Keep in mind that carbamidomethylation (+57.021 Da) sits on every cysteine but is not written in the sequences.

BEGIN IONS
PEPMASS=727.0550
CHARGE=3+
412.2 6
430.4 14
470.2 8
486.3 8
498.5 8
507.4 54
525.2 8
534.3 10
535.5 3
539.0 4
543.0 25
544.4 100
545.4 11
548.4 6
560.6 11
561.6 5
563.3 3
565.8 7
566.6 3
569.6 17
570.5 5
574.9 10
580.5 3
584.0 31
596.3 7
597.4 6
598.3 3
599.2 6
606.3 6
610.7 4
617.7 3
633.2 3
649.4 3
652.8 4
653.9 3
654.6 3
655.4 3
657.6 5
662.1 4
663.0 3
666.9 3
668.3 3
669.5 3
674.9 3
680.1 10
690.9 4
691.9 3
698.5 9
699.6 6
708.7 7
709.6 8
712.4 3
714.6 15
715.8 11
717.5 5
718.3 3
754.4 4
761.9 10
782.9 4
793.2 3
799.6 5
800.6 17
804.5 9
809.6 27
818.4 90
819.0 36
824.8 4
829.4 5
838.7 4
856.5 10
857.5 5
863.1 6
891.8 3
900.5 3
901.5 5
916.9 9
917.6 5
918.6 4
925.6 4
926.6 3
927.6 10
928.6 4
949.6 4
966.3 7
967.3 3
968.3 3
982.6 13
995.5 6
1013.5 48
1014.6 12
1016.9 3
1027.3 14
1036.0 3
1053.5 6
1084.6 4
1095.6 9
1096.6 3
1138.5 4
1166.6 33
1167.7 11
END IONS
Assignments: {"y10^2": 507.4, "y11^2": 543.0, "y5": 544.4, "y5+i": 545.4, "b11-H2O^2": 574.9, "b11^2": 584.0, "y7": 714.6, "b15^2": 761.9, "b16-H2O^2": 809.6, "b16^2": 818.4, "y8": 829.4, "b9": 982.6, "y10": 1013.5, "y10+i": 1014.6, "y11": 1084.6, "b10": 1095.6, "b10+i": 1096.6, "b11": 1166.6, "b11+i": 1167.7}
Interpretation: VTTPHYLGILAPSDGIPSNAR [confident]
Modified residues: none
Precursor mass error: -0.1 ppm
Explained intensity: 51%
Bond coverage: 7 of 20
Neutral mass: 2178.143 Da
Order not shown by the fragments: V1-I9, P12-S13, P17-R21

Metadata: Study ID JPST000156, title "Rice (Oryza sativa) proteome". The sample comes from Oryza sativa. The sample: material: undifferentiated cultured cells; extract: tryptic digest. Digestion: trypsin. Recorded on LTQ Orbitrap. The fragment scans are low resolution (about ±0.5 m/z).